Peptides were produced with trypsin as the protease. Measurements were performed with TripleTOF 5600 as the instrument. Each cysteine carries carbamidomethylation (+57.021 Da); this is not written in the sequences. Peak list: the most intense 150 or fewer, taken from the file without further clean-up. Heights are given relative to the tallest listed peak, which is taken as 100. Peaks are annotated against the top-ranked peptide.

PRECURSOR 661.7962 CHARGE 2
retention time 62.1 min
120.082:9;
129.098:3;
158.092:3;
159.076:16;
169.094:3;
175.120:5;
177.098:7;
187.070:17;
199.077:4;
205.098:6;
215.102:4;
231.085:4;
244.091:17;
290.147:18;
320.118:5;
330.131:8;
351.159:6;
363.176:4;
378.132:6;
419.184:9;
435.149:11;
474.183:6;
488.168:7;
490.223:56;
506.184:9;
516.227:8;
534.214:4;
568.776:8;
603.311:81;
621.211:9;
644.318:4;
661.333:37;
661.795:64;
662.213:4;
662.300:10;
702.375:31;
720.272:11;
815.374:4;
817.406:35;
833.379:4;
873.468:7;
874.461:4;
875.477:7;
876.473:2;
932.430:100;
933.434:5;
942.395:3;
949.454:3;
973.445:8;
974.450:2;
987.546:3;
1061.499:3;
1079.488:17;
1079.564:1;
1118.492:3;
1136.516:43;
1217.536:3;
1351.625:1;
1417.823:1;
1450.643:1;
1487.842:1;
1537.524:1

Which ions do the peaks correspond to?
ion	m/z
imm F	120.08
y1-NH3	158.09
a2	159.08
y1	175.12
b2	187.07
int GF	205.10
int DV	215.10
b3	244.09
y2	290.15
y3	419.18
int GFDD	435.15
b5-H2O	488.17
y4	490.22
b5	506.18
y5	603.31
b6	621.21
p^2+	661.80
p^2+ M+1	662.30
y6	702.38
b7	720.27
y7	817.41
b8	833.38
y8	932.43
y8 M+1	933.43
y9-H2O	1061.50
y9	1079.49
y10-H2O	1118.49
y10	1136.52

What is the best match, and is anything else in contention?
DAGFDDVIAEDR
Reliability: 99%

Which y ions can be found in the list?
y1, y2, y3, y4, y5, y6, y7, y8, y9 and y10.

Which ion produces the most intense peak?
You are looking at y8 at m/z 932.430, which corresponds to the last 8 residues (DDVIAEDR), charge 1+.